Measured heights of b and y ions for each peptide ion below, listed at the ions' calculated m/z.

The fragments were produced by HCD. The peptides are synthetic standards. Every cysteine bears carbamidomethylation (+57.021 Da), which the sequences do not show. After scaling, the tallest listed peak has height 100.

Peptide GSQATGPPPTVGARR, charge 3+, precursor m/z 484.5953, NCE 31
MZ=145.061 | abundance=6 | id=b2
MZ=175.119 | abundance=9 | id=y1
MZ=273.119 | abundance=12 | id=b3
MZ=344.156 | abundance=7 | id=b4
MZ=378.727 | abundance=5 | id=y7(2+)
MZ=427.254 | abundance=25 | id=y8(2+)
MZ=445.204 | abundance=3 | id=b5
MZ=459.279 | abundance=2 | id=y4
MZ=475.780 | abundance=58 | id=y9(2+)
MZ=502.226 | abundance=1 | id=b6
MZ=504.291 | abundance=84 | id=y10(2+)
MZ=554.815 | abundance=100 | id=y11(2+)
MZ=590.333 | abundance=80 | id=y12(2+)
MZ=599.278 | abundance=1 | id=b7
MZ=654.363 | abundance=5 | id=y13(2+)
MZ=659.395 | abundance=1 | id=y6
MZ=756.448 | abundance=7 | id=y7
MZ=853.500 | abundance=9 | id=y8

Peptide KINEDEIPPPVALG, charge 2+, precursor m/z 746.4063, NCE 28
MZ=189.123 | abundance=13 | id=y2
MZ=260.160 | abundance=5 | id=y3
MZ=456.282 | abundance=5 | id=y5
MZ=470.243 | abundance=30 | id=b8(2+)
MZ=485.272 | abundance=3 | id=b4
MZ=518.769 | abundance=20 | id=b9(2+)
MZ=553.334 | abundance=14 | id=y6
MZ=567.295 | abundance=21 | id=b10(2+)
MZ=600.299 | abundance=4 | id=b5
MZ=616.830 | abundance=14 | id=b11(2+)
MZ=650.387 | abundance=57 | id=y7
MZ=652.348 | abundance=16 | id=b12(2+)
MZ=729.341 | abundance=8 | id=b6
MZ=842.425 | abundance=100 | id=b7
MZ=939.478 | abundance=13 | id=b8
MZ=1036.531 | abundance=3 | id=b9
MZ=1232.652 | abundance=5 | id=b11
MZ=1303.689 | abundance=12 | id=b12

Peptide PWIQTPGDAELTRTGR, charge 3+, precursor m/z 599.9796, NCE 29
MZ=175.119 | abundance=2 | id=y1
MZ=284.139 | abundance=47 | id=b2
MZ=352.214 | abundance=2 | id=y6(2+)
MZ=397.223 | abundance=10 | id=b3
MZ=452.254 | abundance=16 | id=y8(2+)
MZ=525.282 | abundance=4 | id=b4
MZ=538.278 | abundance=2 | id=y10(2+)
MZ=586.805 | abundance=45 | id=y11(2+)
MZ=590.337 | abundance=2 | id=y5
MZ=626.330 | abundance=3 | id=b5
MZ=637.328 | abundance=33 | id=y12(2+)
MZ=701.358 | abundance=53 | id=y13(2+)
MZ=757.900 | abundance=100 | id=y14(2+)
MZ=850.939 | abundance=20 | id=y15(2+)
MZ=903.501 | abundance=2 | id=y8
MZ=1172.602 | abundance=1 | id=y11

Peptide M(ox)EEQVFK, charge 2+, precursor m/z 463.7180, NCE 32
MZ=147.113 | abundance=88 | id=y1
MZ=277.085 | abundance=20 | id=b2
MZ=294.181 | abundance=100 | id=y2
MZ=393.250 | abundance=21 | id=y3
MZ=406.128 | abundance=14 | id=b3
MZ=521.308 | abundance=16 | id=y4
MZ=534.186 | abundance=13 | id=b4
MZ=650.351 | abundance=34 | id=y5
MZ=779.393 | abundance=21 | id=y6

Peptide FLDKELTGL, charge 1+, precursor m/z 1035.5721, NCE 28
MZ=376.187 | abundance=18 | id=b3
MZ=504.282 | abundance=35 | id=b4
MZ=633.324 | abundance=94 | id=b5
MZ=660.393 | abundance=20 | id=y6
MZ=746.408 | abundance=98 | id=b6
MZ=775.420 | abundance=25 | id=y7
MZ=847.456 | abundance=100 | id=b7
MZ=904.477 | abundance=40 | id=b8

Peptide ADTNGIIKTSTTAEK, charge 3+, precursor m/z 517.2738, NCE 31
MZ=147.113 | abundance=27 | id=y1
MZ=187.071 | abundance=38 | id=b2
MZ=276.155 | abundance=12 | id=y2
MZ=288.119 | abundance=6 | id=b3
MZ=347.193 | abundance=11 | id=y3
MZ=433.235 | abundance=13 | id=y8(2+)
MZ=448.240 | abundance=8 | id=y4
MZ=489.777 | abundance=16 | id=y9(2+)
MZ=546.319 | abundance=4 | id=y10(2+)
MZ=549.288 | abundance=13 | id=y5
MZ=574.830 | abundance=40 | id=y11(2+)
MZ=631.851 | abundance=32 | id=y12(2+)
MZ=636.320 | abundance=24 | id=y6
MZ=682.375 | abundance=100 | id=y13(2+)
MZ=737.368 | abundance=58 | id=y7
MZ=739.888 | abundance=59 | id=y14(2+)
MZ=865.463 | abundance=44 | id=y8
MZ=978.547 | abundance=44 | id=y9
MZ=1091.631 | abundance=2 | id=y10
MZ=1148.652 | abundance=7 | id=y11

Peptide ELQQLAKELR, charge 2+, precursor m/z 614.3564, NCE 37
MZ=175.119 | abundance=32 | id=y1
MZ=243.134 | abundance=12 | id=b2
MZ=288.203 | abundance=65 | id=y2
MZ=308.692 | abundance=2 | id=y5(2+)
MZ=365.235 | abundance=5 | id=y6(2+)
MZ=371.193 | abundance=12 | id=b3
MZ=417.246 | abundance=25 | id=y3
MZ=429.264 | abundance=4 | id=y7(2+)
MZ=493.293 | abundance=6 | id=y8(2+)
MZ=499.251 | abundance=6 | id=b4
MZ=545.341 | abundance=36 | id=y4
MZ=549.835 | abundance=7 | id=y9(2+)
MZ=612.335 | abundance=2 | id=b5
MZ=616.378 | abundance=100 | id=y5
MZ=729.462 | abundance=79 | id=y6
MZ=857.520 | abundance=73 | id=y7
MZ=940.510 | abundance=2 | id=b8
MZ=985.579 | abundance=41 | id=y8